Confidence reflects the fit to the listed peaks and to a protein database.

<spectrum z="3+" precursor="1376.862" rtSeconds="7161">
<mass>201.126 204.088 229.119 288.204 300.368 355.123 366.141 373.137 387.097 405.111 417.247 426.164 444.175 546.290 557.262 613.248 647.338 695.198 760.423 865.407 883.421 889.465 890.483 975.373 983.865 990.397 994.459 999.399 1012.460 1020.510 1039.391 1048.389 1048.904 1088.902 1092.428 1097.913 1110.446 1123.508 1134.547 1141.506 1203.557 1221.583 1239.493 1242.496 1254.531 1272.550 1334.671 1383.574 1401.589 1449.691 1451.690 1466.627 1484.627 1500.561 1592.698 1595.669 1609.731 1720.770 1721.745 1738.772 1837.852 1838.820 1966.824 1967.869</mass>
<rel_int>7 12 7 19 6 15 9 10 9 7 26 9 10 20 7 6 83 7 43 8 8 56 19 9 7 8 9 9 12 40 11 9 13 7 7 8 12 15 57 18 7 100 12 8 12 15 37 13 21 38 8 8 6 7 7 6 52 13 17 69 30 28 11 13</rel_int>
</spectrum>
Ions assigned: 288.204: y2 +LR; 417.247: y3 +E; 546.290: y4 +E; 647.338: y5 +T; 760.423: y6 +I; 889.465: y7 +E; 1020.510: y8 +M; 1134.547: y9 +N; 1221.583: y10 +S; 1334.671: y11 +L; 1449.691: y12 +D; 1609.731: y13 +C(+57.02); 1738.772: y14 +E; 1837.852: y15 +V; 373.137: b3 +EDQ; 444.175: b4 +A; 557.262: b5 +L; 1110.446: b9; 1239.493: b10 +E; 1592.698: y13-NH3; 1720.770: y14-H2O; 1721.745: y14-NH3; 355.123: b3-H2O; 426.164: b4-H2O; 883.421: b8-H3PO4; 1012.460: b9-H3PO4; 1092.428: b9-H2O; 1141.506: b10-H3PO4; 1272.550: b11-H3PO4; 1401.589: b12-H3PO4; 201.126: internal-LS; 229.119: internal-EV; 387.097: internal-EC(+57.02)D-H2O; 405.111: internal-EC(+57.02)D
Matches: {"EDQALS(+79.97)KEEEMET(+79.97)ES(+79.97)DAEVEC(+57.02)DLSNMEITEELR": "probable, 95%"}
Modified residues: phosphorylation on S6, phosphorylation on T13, phosphorylation on S15 and carbamidomethylation on C21 | Chemical formula: C155H253N40O79P3S3 | Theoretical neutral mass: 4127.5384 Da | Explained intensity: 75% | Backbone bonds with an ion: 19 of 32 | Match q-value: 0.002 | Protein: Gem-associated protein 8 (GEMIN8, Q9NWZ8) | Taxon: Homo sapiens | Residues the ladder does not order: E1-Q3, S6-E9, M11-E18, L32-R33

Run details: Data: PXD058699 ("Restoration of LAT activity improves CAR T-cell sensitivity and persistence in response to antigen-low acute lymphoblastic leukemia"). The origin of the sample is Homo sapiens. Recorded for this sample: strain: Jurkat (CD22BBz CAR clone) co-incubated with NALM6; material: cells; time: 15 min co-incubation; extract: phosphopeptides (TiO2 and Fe-NTA enrichment); fraction: high pH fraction 11. For digestion, trypsin was used. The instrument in this experiment was Q Exactive HF-X; ions were fragmented by HCD.